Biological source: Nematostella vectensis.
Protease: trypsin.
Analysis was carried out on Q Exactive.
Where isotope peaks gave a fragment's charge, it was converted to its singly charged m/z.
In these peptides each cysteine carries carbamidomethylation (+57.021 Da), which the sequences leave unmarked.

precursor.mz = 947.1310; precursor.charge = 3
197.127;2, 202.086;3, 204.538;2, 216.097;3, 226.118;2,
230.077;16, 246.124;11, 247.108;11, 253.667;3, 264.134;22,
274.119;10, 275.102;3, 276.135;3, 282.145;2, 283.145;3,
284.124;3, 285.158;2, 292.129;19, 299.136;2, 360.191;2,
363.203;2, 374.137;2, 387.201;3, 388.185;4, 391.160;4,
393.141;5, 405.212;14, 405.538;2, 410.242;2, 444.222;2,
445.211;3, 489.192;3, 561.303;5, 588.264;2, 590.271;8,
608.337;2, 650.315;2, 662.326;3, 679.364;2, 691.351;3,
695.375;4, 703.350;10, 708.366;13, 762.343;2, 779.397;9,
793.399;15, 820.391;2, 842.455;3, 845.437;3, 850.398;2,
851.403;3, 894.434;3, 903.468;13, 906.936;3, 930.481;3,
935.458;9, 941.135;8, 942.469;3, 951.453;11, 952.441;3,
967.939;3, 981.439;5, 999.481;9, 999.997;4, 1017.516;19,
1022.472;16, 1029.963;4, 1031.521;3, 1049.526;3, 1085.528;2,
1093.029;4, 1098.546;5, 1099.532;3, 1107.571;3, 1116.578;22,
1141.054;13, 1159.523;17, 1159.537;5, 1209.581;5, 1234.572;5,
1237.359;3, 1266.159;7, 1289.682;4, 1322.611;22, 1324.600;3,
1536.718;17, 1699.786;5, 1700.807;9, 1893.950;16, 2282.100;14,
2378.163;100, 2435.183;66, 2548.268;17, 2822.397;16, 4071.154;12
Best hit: QYIGPPSVNAIYTIYHSCINELMR, 0.99
Cleavages seen: 14 of 23
From protein: Pachytene checkpoint protein 2 homolog (NEMVEDRAFT_v1g139090, A7SZE7)
Organism: Nematostella vectensis
Interpreted peaks:
662.326: y5
935.458: y7
1022.472: y8
1159.537: y9
1322.611: y10
1536.718: y12
1699.786: y13
850.398: y13++
906.936: y14++
942.469: y15++
999.481: y16++
1141.054: y19++
2378.163: y20
2435.183: y21
2548.268: y22
292.129: b2
405.212: b3
842.455: b8
1209.581: y21-NH3++
274.119: b2-H2O
275.102: b2-NH3
387.201: b3-H2O
388.185: b3-NH3
444.222: b4-H2O
445.211: b4-NH3
264.134: a2
941.135: precursor-H2O+++
282.145: int(PPS)